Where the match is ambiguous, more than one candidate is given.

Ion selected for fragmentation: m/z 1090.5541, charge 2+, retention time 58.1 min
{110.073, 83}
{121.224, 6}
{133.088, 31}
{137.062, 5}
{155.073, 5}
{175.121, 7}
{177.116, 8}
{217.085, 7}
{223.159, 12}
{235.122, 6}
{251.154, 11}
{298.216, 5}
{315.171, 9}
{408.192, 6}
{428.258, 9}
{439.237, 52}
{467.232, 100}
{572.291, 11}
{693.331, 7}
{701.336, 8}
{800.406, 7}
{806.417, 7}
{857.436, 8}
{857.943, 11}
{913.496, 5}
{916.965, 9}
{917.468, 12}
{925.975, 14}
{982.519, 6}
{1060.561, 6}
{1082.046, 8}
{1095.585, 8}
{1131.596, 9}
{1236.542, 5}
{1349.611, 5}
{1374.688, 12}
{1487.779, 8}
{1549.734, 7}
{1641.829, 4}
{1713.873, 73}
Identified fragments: immonium H 110.073 | y1 175.121 | b2 217.085 | internal LH-CO 223.159 | internal HP 235.122 | internal LH 251.154 | y3-NH3 408.192 | a4 439.237 | b4 467.232 | y4 572.291 | b6 693.331 | y5 701.336 | y6 800.406 | b7 806.417 | y14^2+ 857.436 | y14^2+ iso1 857.943 | y7 913.496 | y15-H2O^2+ 916.965 | y15-H2O^2+ iso1 917.468 | y15^2+ 925.975 | y16^2+ 982.519 | y8 1060.561 | p-NH3^2+ 1082.046 | y9 1131.596 | y11 1374.688 | y12 1487.779 | y14 1713.873
Interpretation: SELHPEINEAFIVEFYSR, probability 99%
PTMs: none
Molecular formula: C100H146N24O31
Monoisotopic mass: 2179.0586 Da
Error: +16.1 ppm
Cleavages seen: 12 of 17
Organism: Brochothrix thermosphacta
Residues the ladder does not order: S1-E2, P5-E6, N8-E9, F15-S17

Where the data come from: The sample: material: bacterial cells; medium: meat simulation medium; time: exponential growth phase. The protease here was trypsin. Spectra were recorded on Q Exactive HF-X using HCD fragmentation.